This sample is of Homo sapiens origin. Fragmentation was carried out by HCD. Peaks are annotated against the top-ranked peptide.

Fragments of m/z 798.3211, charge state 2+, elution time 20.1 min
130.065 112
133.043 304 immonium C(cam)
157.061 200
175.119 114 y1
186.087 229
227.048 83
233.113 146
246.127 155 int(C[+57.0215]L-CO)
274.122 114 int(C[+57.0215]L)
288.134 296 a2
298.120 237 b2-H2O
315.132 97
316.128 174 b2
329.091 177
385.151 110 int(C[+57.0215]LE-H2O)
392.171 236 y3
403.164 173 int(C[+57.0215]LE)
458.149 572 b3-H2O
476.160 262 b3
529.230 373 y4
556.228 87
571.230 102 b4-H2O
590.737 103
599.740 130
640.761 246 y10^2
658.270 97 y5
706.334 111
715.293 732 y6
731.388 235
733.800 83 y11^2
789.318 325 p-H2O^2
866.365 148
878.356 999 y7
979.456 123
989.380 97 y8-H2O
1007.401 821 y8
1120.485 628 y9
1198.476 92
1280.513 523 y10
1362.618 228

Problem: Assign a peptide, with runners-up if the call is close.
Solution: EWC[+57.0215]LEYGEHGC[+57.0215]R (confident, 99%)

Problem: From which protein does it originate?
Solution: Glutathione S-transferase LANCL1 (LANCL1, O43813), residues 353 to 364.

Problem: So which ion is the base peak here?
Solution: The peak at m/z 878.356 is assigned to y7, which represents the last 7 residues (YGEHGCR), charge 1+.

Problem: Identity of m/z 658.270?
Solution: The peak at m/z 658.270 is assigned to y5, which represents the last 5 residues (EHGCR), charge 1+.

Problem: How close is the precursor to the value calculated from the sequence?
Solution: The theoretical m/z is 798.3219, which gives an error of -1.0 ppm.